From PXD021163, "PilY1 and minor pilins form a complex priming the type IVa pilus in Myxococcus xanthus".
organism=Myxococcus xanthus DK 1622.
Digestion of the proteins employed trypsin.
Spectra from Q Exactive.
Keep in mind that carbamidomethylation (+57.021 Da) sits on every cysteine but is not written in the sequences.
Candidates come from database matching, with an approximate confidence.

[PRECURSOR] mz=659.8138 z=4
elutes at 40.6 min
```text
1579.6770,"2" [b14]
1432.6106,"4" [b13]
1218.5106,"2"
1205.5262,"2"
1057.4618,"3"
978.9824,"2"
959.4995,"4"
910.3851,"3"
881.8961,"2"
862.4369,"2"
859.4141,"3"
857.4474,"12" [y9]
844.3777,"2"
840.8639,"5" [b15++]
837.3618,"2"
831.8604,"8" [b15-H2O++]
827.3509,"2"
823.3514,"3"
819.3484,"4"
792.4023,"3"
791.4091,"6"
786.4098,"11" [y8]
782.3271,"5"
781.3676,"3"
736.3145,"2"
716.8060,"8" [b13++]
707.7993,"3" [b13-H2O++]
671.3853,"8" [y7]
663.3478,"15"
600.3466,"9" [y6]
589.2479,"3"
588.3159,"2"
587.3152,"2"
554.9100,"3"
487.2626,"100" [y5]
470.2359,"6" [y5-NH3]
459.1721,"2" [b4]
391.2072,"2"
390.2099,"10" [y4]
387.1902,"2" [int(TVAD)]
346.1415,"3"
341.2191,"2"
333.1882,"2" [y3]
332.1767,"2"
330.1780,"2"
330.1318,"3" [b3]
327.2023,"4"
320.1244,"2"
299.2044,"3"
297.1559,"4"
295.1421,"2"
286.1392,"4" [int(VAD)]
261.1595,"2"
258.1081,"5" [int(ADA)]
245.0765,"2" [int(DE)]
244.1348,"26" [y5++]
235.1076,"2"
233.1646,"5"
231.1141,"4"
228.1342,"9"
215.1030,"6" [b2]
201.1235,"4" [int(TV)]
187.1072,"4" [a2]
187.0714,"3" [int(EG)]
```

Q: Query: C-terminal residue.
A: Arginine, R.

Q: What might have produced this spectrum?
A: VDDEGNTIKDETDFTVADAIPGSAR
Conf.: 0.99

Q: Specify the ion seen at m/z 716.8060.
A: What appears at m/z 716.8060 is b13++, namely the first 13 residues (VDDEGNTIKDETD), charge 2+.

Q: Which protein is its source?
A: TonB-dependent transporter Oar (oar, P38370), residues 325 to 349 (shared; other genes: 1).

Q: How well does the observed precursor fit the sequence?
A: Against the calculated m/z of 659.8135, the error is +0.4 ppm.